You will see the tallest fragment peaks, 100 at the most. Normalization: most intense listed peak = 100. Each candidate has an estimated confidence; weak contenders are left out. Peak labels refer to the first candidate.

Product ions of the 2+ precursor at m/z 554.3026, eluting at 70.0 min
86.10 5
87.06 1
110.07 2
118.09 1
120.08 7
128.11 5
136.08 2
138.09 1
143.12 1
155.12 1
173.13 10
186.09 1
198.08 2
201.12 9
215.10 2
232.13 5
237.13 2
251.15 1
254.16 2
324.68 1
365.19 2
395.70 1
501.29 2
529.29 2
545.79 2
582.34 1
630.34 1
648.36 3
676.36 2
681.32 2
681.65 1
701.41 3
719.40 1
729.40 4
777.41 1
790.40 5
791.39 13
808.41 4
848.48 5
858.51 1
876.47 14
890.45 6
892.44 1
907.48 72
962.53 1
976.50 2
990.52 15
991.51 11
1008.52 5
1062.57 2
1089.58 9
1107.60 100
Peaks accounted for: immonium N (87.06); y1+ (118.09); immonium F (120.08); a2+ (173.13); b2+ (201.12); y2-NH3+ (215.10); y2+ (232.13); internal PR (254.16); internal PRQF (529.29); prec-NH3++ (545.79); b5+ (582.34); internal PRQFF (676.36); a6+ (701.41); b6+ (729.40); internal PRQFFN (790.40); a7+ (848.48); b7+ (876.47); y7-NH3+ (890.45); y7+ (907.48); a8+ (962.53); b8+ (990.52); y8-NH3+ (991.51); y8+ (1008.52); prec+ (1107.60)
Best hit: VTPRQFFNV (high)
Error: +3.0 ppm; Cleavages seen: 6 of 8; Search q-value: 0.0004; Protein match: StAR-related lipid transfer protein 7, mitochondrial (STARD7, Q9NQZ5); Residues: 174-182; Neutral mass: 1106.591 Da

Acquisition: The sample under study is from Homo sapiens. Conditions of this sample: run type: fraction series; strain: SK-N-MC expressing HLA-A*02:01; material: cells; health: Ewing sarcoma; treatment: untreated; extract: HLA class I peptides (bb7.2 immunoprecipitation); fraction: 6. The experiment did not involve protease digestion of the sample. Acquired on Orbitrap Fusion.